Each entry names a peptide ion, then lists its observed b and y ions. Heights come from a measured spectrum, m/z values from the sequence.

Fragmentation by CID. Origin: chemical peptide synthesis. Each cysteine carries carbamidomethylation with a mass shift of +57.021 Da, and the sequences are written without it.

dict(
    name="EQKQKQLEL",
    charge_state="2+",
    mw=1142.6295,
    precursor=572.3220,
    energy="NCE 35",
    moz=np.array([886.536,883.500,770.416,758.441,642.357,630.382,514.262,507.801,506.775,502.287,443.771,442.253,386.203,385.711,374.229,261.145,258.108]),
    I=np.array([409,340,136,409,136,454,159,976,999,204,250,182,45,23,114,136,114]),
    annotation=["y7","b7","b6","y6","b5","y5","b4","y8++","b8++","y4","y7++","b7++","b3","b6++","y3","y2","b2"]
)

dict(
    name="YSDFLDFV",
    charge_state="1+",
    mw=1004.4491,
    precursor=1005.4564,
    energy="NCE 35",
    moz=np.array([888.377,842.393,755.361,741.309,640.334,626.282,513.198,493.266]),
    I=np.array([999,30,30,310,30,150,40,10]),
    annotation=["b7","y7","y6","b6","y5","b5","b4","y4"]
)

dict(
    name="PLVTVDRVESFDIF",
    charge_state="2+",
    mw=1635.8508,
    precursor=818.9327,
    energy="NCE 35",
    moz=np.array([1426.721,1358.695,1327.653,1243.668,1226.605,1127.537,1096.600,1012.510,1009.568,880.525,781.457,757.340,736.393,713.864,679.851,628.298,625.356,622.338,613.806,548.803,541.266,510.329,505.287,394.197,279.170]),
    I=np.array([10,130,30,100,20,30,50,20,180,70,20,30,330,10,999,30,20,20,20,20,20,10,20,20,20]),
    annotation=["y12","b12","y11","b11","y10","y9","b10","y8","b9","b8","b7","y6","b13++","y12++","b12++","y5","b6","b11++","y10++","b10++","y4","b5","b9++","y3","y2"]
)

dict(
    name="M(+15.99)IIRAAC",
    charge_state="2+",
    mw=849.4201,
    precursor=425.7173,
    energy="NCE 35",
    moz=np.array([703.392,672.386,601.349,590.308,530.312,477.224,374.211,336.697,321.123,301.178,295.658,265.660,261.127,250.086,239.116,179.048]),
    I=np.array([50,999,300,929,500,340,340,130,110,90,20,50,250,160,40,659]),
    annotation=["y6","b6","b5","y5","b4","y4","b3","b6++","y3","b5++","y5++","b4++","b2","y2","y4++","y1"]
)

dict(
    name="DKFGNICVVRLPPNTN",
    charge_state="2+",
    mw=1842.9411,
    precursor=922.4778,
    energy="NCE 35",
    moz=np.array([1600.826,1453.758,1399.751,1396.737,1302.699,1282.694,1189.615,1169.609,1033.514,1009.579,934.445,910.510,864.964,856.451,835.377,811.442,805.927,800.917,748.906,727.383,700.379,698.872,675.346,655.341,651.853,641.850,585.308,562.262,542.257,517.260,455.759,448.219,445.204,391.198]),
    I=np.array([80,110,80,40,999,100,320,360,200,120,50,190,709,539,70,370,170,100,30,30,60,20,110,140,10,20,20,20,719,20,20,20,50,40]),
    annotation=["y14","y13","b12","y12","b11","y11","b10","y10","b9","y9","b8","y8","y15++","b15++","b7","y7","b14++","y14++","b13++","y13++","b12++","y12++","b6","y6","b11++","y11++","y10++","b5","y5","b9++","y8++","b4","y4","b3"]
)

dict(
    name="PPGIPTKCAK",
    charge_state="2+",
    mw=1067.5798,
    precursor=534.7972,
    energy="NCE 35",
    moz=np.array([971.534,922.482,874.482,851.444,817.460,704.376,691.414,607.323,506.276,486.271,462.271,437.744,426.226,409.234,378.181,365.218,352.692,346.211,304.165,252.134,218.150,195.113]),
    I=np.array([110,140,80,30,30,719,80,20,599,999,100,70,20,10,70,340,40,20,10,50,30,30]),
    annotation=["y9","b9","y8","b8","y7","y6","b7","y5","y4","y9++","b5","y8++","b8++","y7++","y3","b4","y6++","b7++","y5++","b3","y2","b2"]
)